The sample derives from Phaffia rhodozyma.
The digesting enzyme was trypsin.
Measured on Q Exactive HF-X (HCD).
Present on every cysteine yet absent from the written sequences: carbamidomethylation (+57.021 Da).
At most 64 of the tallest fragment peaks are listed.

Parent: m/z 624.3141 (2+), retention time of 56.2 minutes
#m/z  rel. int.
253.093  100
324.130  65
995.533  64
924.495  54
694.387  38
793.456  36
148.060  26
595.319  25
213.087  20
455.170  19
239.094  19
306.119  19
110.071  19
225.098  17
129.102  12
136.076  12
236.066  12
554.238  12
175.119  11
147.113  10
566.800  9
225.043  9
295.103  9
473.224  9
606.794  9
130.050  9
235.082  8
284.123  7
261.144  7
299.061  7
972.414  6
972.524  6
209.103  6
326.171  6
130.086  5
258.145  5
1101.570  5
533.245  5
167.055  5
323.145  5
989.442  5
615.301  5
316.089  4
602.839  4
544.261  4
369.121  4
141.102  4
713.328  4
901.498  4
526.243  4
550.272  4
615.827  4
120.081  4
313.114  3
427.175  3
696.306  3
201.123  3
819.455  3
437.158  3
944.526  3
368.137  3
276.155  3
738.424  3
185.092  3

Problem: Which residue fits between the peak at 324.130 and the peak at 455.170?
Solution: The gap amounts to 131.040; the matching residue is methionine (M) at residue mass 131.040.

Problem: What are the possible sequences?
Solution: DHAMVVGSYLR
Confidence: very strong, 99%

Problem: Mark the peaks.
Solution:
immonium H: 110.071
immonium Y: 136.076
y1: 175.119
int(HA): 209.103
a2: 225.098
b2-H2O: 235.082
b2: 253.093
b3-H2O: 306.119
b3: 324.130
a4: 427.175
b4-H2O: 437.158
b4: 455.170
a5: 526.243
b5: 554.238
y10^2+: 566.800
y5: 595.319
p-H2O^2+: 615.301
y6: 694.387
y7: 793.456
y8: 924.495
y9: 995.533

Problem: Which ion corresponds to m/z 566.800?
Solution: What appears at m/z 566.800 is y10^2+, namely the last 10 residues (HAMVVGSYLR), charge 2+.